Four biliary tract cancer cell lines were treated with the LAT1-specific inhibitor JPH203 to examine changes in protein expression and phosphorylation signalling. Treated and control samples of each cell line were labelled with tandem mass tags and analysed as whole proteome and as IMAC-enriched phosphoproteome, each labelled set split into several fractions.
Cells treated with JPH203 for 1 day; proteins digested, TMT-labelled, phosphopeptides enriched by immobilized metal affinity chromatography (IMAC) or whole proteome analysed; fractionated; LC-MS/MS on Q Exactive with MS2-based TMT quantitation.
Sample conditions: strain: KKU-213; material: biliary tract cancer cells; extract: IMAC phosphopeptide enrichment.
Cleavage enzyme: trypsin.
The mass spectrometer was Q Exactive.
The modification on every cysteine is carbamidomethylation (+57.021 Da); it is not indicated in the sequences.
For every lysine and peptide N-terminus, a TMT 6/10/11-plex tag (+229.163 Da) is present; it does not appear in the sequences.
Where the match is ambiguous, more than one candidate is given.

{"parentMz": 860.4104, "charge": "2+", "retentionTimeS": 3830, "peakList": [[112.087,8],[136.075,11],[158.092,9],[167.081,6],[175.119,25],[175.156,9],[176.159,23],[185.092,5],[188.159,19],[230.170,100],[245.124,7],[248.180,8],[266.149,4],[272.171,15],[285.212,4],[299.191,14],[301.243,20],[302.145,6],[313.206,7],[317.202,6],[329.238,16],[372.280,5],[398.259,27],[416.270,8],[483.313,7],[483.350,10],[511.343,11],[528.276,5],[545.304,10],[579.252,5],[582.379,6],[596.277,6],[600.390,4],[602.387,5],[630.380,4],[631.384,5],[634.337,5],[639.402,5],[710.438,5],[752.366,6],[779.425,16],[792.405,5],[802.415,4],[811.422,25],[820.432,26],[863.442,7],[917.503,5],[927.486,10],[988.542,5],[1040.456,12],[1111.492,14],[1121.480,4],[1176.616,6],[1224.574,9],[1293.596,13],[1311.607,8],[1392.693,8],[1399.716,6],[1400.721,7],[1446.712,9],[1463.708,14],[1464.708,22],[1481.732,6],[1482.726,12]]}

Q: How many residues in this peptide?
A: Number of residues: 15.

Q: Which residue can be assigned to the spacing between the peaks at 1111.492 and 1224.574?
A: Gap 113.082: leucine or isoleucine (L/I), residue mass 113.084.

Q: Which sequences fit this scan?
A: VS[Phospho]LAGACGVGGYGSR [99%]

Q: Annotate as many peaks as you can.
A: 175.119 is y1, 596.277 is y6, 752.366 is y8, 1040.456 is y11, 1111.492 is y12, 1224.574 is y13, 329.238 is b1, 158.092 is y1-NH3, 245.124 is y2-NH3, 302.145 is y3-NH3, 579.252 is y6-NH3, 1293.596 is y14-H3PO4, 398.259 is b2-H3PO4, 511.343 is b3-H3PO4, 582.379 is b4-H3PO4, 639.402 is b5-H3PO4, 710.438 is b6-H3PO4, 927.486 is b8-H3PO4, 301.243 is a1, 811.422 is p-H3PO4(2+), 112.087 is Imm-R-NH3, 136.075 is Imm-Y, 230.170 is whole tag

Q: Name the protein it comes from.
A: Keratin, type II cytoskeletal 5 (KRT5, P13647), residues 49 to 63.

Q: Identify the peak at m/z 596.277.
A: The ion at m/z 596.277 is y6, corresponding to the last 6 residues (GGYGSR), charge 1+.

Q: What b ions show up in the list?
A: b1.